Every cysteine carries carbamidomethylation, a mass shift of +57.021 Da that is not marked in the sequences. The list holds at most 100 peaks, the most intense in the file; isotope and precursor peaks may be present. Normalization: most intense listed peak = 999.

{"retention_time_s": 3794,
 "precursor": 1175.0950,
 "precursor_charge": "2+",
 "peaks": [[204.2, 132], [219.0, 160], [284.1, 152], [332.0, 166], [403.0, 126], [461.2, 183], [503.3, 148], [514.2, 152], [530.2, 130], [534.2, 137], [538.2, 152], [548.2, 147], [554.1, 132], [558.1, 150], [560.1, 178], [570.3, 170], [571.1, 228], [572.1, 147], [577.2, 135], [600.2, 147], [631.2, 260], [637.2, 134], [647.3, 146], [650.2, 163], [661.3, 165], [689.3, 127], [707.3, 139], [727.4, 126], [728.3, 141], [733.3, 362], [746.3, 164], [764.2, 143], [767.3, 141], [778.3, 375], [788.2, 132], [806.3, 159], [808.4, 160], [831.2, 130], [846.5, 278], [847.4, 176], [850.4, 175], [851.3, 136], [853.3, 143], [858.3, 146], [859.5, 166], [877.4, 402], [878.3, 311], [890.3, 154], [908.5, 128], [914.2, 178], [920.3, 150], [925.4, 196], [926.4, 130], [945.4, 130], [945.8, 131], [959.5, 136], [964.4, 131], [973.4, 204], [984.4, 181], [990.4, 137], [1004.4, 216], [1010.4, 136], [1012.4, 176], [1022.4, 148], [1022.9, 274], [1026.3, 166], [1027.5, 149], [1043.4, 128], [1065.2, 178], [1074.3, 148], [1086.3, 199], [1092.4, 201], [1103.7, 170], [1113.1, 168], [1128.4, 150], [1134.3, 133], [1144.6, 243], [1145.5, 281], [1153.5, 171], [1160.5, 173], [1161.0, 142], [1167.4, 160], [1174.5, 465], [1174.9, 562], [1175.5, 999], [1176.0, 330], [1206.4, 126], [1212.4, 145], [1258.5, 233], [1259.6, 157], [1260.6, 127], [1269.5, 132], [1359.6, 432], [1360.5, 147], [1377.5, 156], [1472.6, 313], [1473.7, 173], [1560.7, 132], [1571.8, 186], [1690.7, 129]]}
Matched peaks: b2 = 219.0, b3 = 332.0, b4 = 461.2, y5 = 503.3, b5-H2O = 558.1, b6-H2O = 689.3, b6 = 707.3, y7 = 733.3, b7 = 778.3, y8 = 846.5, y8 M+1 = 847.4, b8 = 877.4, y9 = 959.5, b9 = 990.4, y11 = 1144.6, y12 = 1258.5, y12 M+1 = 1259.6, y13 = 1359.6, y13 M+1 = 1360.5, y14 = 1472.6, y14 M+1 = 1473.7, y15 = 1571.8
Proposed peptide: AM[Oxidation]LEDMAVLTNGQLITEDAGLK
Match confidence: 98%
Other contenders: none
Modified residues: oxidation on M2
Explained intensity: 25%
Backbone bonds with an ion: 13 of 21
Measured neutral mass: 2348.175 Da
Order not fixed by the main ion series: A1-M2, D5-M6, G12-Q13, T16-E17, D18-K22

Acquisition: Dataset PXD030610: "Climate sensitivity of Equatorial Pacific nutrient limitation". Sample details: organism: marine plankton community; material: filtered near-surface seawater particles. The digestion used trypsin. Data acquired on Orbitrap Fusion. Expect fragment mass errors of up to 0.5 m/z.